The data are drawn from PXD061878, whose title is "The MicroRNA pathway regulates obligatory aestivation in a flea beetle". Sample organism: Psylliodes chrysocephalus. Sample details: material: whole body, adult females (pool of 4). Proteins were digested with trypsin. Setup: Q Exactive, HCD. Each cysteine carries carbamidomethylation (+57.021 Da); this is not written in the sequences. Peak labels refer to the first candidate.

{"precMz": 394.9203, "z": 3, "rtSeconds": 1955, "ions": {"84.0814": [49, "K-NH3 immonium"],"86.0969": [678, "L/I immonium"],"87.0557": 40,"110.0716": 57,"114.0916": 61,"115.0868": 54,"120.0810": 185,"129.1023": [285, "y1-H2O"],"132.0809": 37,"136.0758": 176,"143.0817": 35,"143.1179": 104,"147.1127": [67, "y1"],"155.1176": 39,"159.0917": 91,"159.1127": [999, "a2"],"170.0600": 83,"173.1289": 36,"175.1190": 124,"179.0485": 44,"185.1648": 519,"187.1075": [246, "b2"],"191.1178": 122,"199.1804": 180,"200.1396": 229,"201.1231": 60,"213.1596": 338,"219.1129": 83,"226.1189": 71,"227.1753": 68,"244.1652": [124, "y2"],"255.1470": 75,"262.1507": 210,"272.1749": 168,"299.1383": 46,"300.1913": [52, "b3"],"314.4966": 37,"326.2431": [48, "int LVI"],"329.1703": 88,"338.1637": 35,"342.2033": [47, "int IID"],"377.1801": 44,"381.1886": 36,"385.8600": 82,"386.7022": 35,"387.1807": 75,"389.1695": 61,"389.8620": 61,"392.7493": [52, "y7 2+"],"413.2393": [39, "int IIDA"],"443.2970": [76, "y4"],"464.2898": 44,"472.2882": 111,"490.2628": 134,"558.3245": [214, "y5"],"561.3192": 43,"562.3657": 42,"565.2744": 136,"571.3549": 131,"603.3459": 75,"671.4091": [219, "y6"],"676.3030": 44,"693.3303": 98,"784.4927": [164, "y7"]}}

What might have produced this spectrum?
SVLVIIDAKPK
Certainty: 99%

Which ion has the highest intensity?
m/z 159.1127 is due to a2, that is, the first 2 residues (SV), charge 1+, minus CO.

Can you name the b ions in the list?
b2 and b3.

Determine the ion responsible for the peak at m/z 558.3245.
m/z 558.3245 represents y5, namely the last 5 residues (DAKPK), charge 1+.